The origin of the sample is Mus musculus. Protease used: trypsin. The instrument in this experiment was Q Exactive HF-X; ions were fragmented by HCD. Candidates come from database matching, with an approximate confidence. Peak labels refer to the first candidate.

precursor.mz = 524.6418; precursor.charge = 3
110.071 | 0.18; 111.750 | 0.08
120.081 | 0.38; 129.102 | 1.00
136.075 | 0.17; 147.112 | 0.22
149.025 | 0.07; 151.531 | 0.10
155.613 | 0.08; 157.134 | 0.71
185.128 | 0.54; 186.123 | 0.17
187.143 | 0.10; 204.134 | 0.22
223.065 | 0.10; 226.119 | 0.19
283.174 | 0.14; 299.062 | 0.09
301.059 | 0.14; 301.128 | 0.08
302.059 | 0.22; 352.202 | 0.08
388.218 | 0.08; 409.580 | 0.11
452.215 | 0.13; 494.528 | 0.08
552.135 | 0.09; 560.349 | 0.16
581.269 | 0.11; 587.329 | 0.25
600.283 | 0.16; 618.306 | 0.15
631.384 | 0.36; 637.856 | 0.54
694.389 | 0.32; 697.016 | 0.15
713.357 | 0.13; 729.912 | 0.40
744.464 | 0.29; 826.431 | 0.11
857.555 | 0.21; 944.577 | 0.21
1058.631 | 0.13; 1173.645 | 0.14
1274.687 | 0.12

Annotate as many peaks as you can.
y_1 at 147.112; y_2 at 204.134; y_5 at 560.349; y_6 at 631.384; y_7 at 744.464; y_8 at 857.555; y_9 at 944.577; y_10 at 1058.631; y_11 at 1173.645; y_11^2 at 587.329; y_12 at 1274.687; y_12^2 at 637.856; y_13^2 at 694.389; y_14^2 at 729.912; b_2 at 185.128; y_1-H2O at 129.102; y_2-H2O at 186.123; a_2 at 157.134

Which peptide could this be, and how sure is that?
IALTDNSLIARSLGK
Estimated probability: 99%
Close rivals: none in contention

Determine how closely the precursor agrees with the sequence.
The computed m/z is 524.6420; the error is therefore -0.4 ppm.

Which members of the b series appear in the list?
b2.

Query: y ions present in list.
y1, y2, y5, y6, y7, y8, y9, y10, y11, y12, y13 and y14.

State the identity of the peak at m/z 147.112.
The ion y_1 gives the peak at m/z 147.112; it corresponds to the last residue (K), charge 1+.